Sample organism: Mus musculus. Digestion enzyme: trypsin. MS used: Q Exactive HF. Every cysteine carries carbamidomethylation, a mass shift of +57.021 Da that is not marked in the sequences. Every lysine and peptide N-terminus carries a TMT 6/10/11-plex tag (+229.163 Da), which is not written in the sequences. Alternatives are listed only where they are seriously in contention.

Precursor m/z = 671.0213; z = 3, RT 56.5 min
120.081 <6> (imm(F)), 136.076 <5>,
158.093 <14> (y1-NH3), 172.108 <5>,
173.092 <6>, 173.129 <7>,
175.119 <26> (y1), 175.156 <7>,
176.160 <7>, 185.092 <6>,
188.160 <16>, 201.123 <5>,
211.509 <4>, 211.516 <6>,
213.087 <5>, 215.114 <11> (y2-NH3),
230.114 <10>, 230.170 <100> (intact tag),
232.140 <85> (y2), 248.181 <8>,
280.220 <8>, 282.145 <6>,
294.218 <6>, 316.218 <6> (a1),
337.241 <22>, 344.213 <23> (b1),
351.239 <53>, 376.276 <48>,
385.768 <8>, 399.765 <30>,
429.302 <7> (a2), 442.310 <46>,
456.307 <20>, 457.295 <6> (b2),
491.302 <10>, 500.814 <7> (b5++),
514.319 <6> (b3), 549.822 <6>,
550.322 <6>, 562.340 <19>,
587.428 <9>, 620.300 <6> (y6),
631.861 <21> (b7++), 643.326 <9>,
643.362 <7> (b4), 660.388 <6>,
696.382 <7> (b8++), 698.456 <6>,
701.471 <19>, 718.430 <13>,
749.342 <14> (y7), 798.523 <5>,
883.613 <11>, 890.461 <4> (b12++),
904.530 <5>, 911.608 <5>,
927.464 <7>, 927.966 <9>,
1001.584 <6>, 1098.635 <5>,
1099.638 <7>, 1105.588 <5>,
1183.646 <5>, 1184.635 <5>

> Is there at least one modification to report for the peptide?
No modification to report.

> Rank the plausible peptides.
NLGEKFDETTADGR (near certain)

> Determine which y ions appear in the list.
y1, y2, y6 and y7.

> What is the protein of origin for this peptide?
Fatty acid-binding protein 5 (Fabp5, Q05816), residues 68 to 81.

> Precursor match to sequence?
The error is -0.2 ppm relative to the theoretical m/z of 671.0214.

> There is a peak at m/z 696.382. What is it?
That peak, m/z 696.382, is b8++: the first 8 residues (NLGEKFDE), charge 2+.